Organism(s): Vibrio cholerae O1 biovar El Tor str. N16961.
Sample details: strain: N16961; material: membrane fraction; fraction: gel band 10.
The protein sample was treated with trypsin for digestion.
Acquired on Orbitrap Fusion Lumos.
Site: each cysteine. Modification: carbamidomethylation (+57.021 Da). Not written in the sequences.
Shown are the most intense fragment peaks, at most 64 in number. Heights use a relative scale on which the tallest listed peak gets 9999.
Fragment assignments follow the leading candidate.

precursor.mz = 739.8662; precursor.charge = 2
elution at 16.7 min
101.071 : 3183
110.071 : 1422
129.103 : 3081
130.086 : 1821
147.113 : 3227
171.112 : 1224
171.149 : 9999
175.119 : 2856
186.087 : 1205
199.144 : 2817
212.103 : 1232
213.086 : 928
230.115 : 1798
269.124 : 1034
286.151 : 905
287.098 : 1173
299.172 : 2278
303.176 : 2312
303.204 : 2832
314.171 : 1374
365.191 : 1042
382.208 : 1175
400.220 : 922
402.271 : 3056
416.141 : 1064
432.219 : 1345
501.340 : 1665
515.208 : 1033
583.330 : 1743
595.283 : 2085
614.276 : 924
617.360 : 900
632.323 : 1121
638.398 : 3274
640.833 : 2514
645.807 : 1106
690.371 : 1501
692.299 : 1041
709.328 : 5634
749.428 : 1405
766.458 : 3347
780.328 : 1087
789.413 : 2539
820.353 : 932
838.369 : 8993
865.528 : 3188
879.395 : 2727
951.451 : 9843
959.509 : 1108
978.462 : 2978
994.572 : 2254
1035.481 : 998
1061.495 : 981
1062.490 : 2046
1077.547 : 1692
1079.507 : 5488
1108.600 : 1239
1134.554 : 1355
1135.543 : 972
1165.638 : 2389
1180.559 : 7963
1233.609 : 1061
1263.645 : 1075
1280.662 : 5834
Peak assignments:
ion	m/z
Imm-Q	101.071
b2	171.112
y1	175.119
y2-NH3	286.151
b3	299.172
y2	303.176
b4-H2O	382.208
b4	400.220
y3	432.219
y4	595.283
y10-H2O^2	645.807
y5-NH3	692.299
y5	709.328
y6-H2O	820.353
y6	838.369
y7	951.451
y8-H2O	1061.495
y8-NH3	1062.490
y8	1079.507
y9	1180.559
Putative IDs:
* LGQTQLENYEQR, confident, 99%
Formula: C62H99N19O23; Matched intensity: 41%; Cleavages seen: 10 of 11; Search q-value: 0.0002; Protein match: MutT/nudix family protein (VC_A0592, Q9KLZ7); Protein's organism: Vibrio cholerae; Neutral mass: 1477.718 Da
Probable co-eluting peptide: VVDGNEVQHVVGVK [z=2] - y1 147.113, b2 199.144, y3 303.204, b3 314.171, y4 402.271, y5 501.340, b6 614.276, y6 638.398, y7 766.458, y8 865.528, b9 978.462, y9 994.572, y11 1165.638, y12 1280.662